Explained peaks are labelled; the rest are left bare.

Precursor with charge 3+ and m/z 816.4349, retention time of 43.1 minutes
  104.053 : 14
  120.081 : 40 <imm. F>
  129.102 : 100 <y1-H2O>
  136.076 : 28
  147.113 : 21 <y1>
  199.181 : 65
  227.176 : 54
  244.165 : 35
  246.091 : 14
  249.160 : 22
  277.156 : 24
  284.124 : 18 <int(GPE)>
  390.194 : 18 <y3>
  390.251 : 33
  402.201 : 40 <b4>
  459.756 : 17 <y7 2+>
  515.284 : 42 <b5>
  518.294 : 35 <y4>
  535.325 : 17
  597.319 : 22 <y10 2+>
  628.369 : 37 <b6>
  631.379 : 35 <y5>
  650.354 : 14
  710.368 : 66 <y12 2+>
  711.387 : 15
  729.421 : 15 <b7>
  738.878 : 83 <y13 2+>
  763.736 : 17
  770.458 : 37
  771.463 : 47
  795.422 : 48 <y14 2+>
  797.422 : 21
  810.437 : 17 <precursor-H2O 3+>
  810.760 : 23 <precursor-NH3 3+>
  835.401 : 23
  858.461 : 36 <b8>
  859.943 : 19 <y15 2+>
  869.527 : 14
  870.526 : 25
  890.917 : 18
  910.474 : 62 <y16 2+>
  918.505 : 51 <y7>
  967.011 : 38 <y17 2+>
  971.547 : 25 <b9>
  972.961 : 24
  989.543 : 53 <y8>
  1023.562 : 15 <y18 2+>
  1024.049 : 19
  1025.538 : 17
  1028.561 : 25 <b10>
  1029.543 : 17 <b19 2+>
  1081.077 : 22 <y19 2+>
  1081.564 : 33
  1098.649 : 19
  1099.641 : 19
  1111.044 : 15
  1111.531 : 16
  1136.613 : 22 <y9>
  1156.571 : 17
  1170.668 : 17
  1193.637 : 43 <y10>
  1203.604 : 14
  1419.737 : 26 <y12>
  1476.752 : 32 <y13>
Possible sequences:
  GTKDLLTELGPEGFATWLKNEK, probability 99%
Modified residues: none
Chemical formula: C111H175N27O35
Calculated monoisotopic mass: 2446.2744 Da
Share of listed intensity explained: 61%
Backbone bonds with an ion: 16 of 21
Neutral mass: 2446.283 Da
Residues the ladder does not order: G1-K3, P11-E12, T16-W17, N20-E21
Probably mixed in: IIYLFQSGGPSQMDLFDYKPK [z=3] - b2 227.176, y2 244.165, y4 535.325, y5 650.354, y6 797.422, y8 1025.538, y9 1156.571

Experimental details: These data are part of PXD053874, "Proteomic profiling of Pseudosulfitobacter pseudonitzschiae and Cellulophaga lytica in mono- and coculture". Species in the dataset: Cellulophaga lytica and Pseudosulfitobacter pseudonitzschiae. Sample details: material: cells from agar colonies; medium: RMAR agar (1.2% agar). The proteins underwent trypsin digestion. MS2 spectra: HCD, acquired on Orbitrap Exploris 480.